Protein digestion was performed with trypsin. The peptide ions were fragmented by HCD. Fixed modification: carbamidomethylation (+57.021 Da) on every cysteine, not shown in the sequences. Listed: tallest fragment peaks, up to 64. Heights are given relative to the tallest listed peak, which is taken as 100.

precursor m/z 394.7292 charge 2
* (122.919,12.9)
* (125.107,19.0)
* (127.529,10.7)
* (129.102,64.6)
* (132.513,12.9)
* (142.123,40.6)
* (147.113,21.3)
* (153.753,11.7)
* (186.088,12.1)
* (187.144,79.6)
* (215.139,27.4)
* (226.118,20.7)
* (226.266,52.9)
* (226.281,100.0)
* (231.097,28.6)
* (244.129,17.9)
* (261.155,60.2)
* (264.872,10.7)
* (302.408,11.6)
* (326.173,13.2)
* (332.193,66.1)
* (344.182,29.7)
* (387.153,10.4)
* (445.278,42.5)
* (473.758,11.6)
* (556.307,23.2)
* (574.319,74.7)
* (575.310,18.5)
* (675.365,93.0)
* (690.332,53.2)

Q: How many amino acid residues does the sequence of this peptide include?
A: Residues: 7.

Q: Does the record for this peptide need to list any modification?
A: Modifications to report: none.

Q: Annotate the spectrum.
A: 147.113 (y1 +K); 261.155 (y2 +N); 332.193 (y3 +A); 445.278 (y4 +L); 574.319 (y5 +E); 675.365 (y6 +T); 215.139 (b2 +LT); 344.182 (b3 +E); 129.102 (y1-18); 244.129 (y2-17); 556.307 (y5-18); 326.173 (b3-18); 187.144 (a2); 186.088 (AN internal); 231.097 (TE internal)

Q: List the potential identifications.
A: LTELANK 99%

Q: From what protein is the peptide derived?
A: Uridine 5'-monophosphate synthase (CHLRE_01g048950v5, A0A2K3E7W9, Chlamydomonas reinhardtii), residues 329 to 335; it is shared, with other genes numbering 1.

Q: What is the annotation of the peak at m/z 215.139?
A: m/z 215.139 = b2; the first 2 residues (LT), charge 1+.

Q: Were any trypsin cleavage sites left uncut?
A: No site was missed.